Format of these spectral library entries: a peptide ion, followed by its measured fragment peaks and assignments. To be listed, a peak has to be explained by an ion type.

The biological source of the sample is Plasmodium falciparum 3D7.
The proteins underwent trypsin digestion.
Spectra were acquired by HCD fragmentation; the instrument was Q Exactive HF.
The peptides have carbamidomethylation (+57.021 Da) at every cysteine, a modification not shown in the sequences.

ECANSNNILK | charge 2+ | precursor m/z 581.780
84.045:48 Imm-E-H2O
84.081:76 Imm-K-NH3
86.097:68 Imm-L/I
87.056:22 Imm-N
102.055:49 a1
129.102:92 y1-H2O
130.087:46 y1-NH3
133.043:20 Imm-C(cam)
147.113:100 y1
260.196:47 y2
262.086:12 a2
272.070:89 b2-H2O
290.081:24 b2
316.125:18 int NSN
343.106:18 b3-H2O
430.168:13 int NSNN
487.322:13 y4
601.366:16 y5
688.399:41 y6
785.418:19 y7-NH3
802.446:37 y7
856.448:15 y8-NH3
873.480:47 y8
Match confidence: almost certain

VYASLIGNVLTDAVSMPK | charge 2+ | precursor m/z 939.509
129.103:23 y1-H2O
136.076:78 Imm-Y
147.113:20 y1
159.077:11 int AS
173.129:11 int SL-CO
187.071:10 int DA
201.124:18 int SL
213.160:10 int VL
226.155:17 y2-H2O
235.108:12 int YA
235.145:76 a2
244.166:93 y2
254.151:32 int ASL-H2O
263.140:87 b2
272.161:14 int ASL
304.130:35 int YAS-H2O
314.208:10 int SLI
322.140:24 int YAS
334.177:33 b3
371.229:11 int SLIG
375.206:20 y3
384.223:12 int IGNV
403.196:35 b4-H2O
421.209:21 b4
435.225:17 int YASL
462.239:51 y4
506.300:19 a5
516.278:20 b5-H2O
534.293:27 b5
561.306:17 y5
632.347:27 y6
747.369:12 y7
848.422:30 y8
961.505:57 y9
1174.624:20 y11
1214.612:10 y12-NH3
1231.636:100 y12
1344.722:45 y13
Match confidence: almost certain